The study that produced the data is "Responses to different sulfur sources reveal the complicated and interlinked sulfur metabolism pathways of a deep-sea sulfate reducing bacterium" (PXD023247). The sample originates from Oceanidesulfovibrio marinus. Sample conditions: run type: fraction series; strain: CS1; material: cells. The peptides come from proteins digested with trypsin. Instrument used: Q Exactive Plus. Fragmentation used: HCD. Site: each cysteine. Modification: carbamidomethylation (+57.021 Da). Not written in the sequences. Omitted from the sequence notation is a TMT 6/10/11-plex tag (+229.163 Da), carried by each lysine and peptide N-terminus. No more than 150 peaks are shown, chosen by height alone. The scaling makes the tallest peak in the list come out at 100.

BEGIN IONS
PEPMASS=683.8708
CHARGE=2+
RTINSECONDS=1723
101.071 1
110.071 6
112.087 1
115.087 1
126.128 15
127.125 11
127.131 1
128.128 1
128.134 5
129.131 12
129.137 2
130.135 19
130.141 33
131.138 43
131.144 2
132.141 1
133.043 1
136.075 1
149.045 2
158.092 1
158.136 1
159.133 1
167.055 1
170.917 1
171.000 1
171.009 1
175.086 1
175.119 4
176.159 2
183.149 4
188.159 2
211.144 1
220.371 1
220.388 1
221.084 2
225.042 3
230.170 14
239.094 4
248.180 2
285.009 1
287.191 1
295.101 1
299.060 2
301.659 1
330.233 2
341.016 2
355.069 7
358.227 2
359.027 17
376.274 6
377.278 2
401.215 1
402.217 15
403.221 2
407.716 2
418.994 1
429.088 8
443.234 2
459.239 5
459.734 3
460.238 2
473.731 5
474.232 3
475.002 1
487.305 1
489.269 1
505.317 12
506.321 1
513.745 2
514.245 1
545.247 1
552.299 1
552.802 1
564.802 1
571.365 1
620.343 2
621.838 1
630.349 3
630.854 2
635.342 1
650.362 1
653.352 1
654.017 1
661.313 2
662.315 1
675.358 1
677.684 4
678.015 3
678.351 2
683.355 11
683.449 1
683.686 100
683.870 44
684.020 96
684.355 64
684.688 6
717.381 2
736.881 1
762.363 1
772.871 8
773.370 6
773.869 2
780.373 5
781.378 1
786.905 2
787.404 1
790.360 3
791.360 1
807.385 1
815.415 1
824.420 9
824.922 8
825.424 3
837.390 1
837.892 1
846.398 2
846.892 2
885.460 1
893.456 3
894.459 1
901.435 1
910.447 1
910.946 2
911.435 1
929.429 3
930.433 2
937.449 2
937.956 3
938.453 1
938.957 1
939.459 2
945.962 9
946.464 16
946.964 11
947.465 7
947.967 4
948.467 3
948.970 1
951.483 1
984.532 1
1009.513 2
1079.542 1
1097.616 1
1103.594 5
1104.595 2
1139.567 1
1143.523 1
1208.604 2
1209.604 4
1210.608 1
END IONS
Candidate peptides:
  QMVEYAQLR, 90%
Mods: only the fixed ones
Molecular formula: C57[13C]4H100N15[15N]O17S
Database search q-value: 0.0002
Protein: Cytochrome c-type protein (DQK91_18510, A0A6P1ZDG1)
Location: 170-178
Observed mass: 1365.727 Da
Stretches of unproven order: V3-E4
Ion assignments: 683.870 -> precursor(2+), 131.138 -> tag reporter, 130.141 -> tag reporter, 130.135 -> tag reporter, 126.128 -> tag reporter, 230.170 -> whole tag, 129.131 -> tag reporter, 127.125 -> tag reporter, 128.134 -> tag reporter, 175.119 -> y1, 358.227 -> b1, 717.381 -> b4, 330.233 -> a1, 131.144 -> tag reporter, 129.137 -> tag reporter, 1009.513 -> y8, 136.075 -> imm(Y), 128.128 -> tag reporter, 132.141 -> tag reporter+i, 127.131 -> tag reporter, 675.358 -> precursor-NH3(2+), 112.087 -> imm(R-NH3), 158.092 -> y1-NH3, 489.269 -> b2, 101.071 -> imm(Q), 951.483 -> b6, 1079.542 -> b7, 650.362 -> y5, 487.305 -> y4